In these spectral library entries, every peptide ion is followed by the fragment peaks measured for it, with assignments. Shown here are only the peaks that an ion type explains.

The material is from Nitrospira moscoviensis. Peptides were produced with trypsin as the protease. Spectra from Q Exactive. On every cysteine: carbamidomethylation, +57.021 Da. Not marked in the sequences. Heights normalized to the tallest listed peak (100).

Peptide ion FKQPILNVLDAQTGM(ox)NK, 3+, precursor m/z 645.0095
147.111 ... 10 [y(1)]
159.075 ... 20 [internal-TG]
183.148 ... 53 [internal-PI-CO]
186.123 ... 39 [internal-NV-CO]
187.070 ... 14 [internal-DA]
200.102 ... 11 [internal-AQ]
211.143 ... 35 [internal-PI]
214.117 ... 22 [internal-NV]
226.118 ... 18 [internal-QP]
228.133 ... 43 [internal-LN]
229.117 ... 23 [internal-LD]
244.127 ... 14 [y(2)-NH3]
261.154 ... 40 [y(2)]
276.169 ... 42 [b(2)]
324.225 ... 17 [internal-PIL]
327.201 ... 25 [internal-LNV]
338.657 ... 11 [y(6)-H2O++]
339.202 ... 19 [internal-QPI]
386.219 ... 10 [b(3)-H2O]
401.214 ... 40 [y(4)-CH4SO]
404.227 ... 59 [b(3)]
408.189 ... 18 [y(3)]
412.735 ... 15 [b(7)-NH3++]
421.248 ... 16 [b(7)++]
438.268 ... 31 [internal-PILN]
465.210 ... 67 [y(4)]
470.784 ... 11 [b(8)++]
502.260 ... 57 [y(5)-CH4SO]
537.337 ... 27 [internal-PILNV]
566.257 ... 95 [y(5)]
630.319 ... 13 [y(6)-CH4SO]
676.308 ... 9 [y(6)-H2O]
677.292 ... 25 [y(6)-NH3]
694.315 ... 24 [y(6)]
701.356 ... 43 [y(7)-CH4SO]
727.448 ... 22 [b(6)]
765.347 ... 49 [y(7)]
816.380 ... 87 [y(8)-CH4SO]
824.460 ... 25 [b(7)-NH3]
841.487 ... 53 [b(7)]
862.369 ... 11 [y(8)-H2O]
863.354 ... 13 [y(8)-NH3]
880.379 ... 100 [y(8)]
923.535 ... 12 [b(8)-NH3]
929.461 ... 41 [y(9)-CH4SO]
940.563 ... 33 [b(8)]
993.458 ... 41 [y(9)]
Estimated confidence: 0.99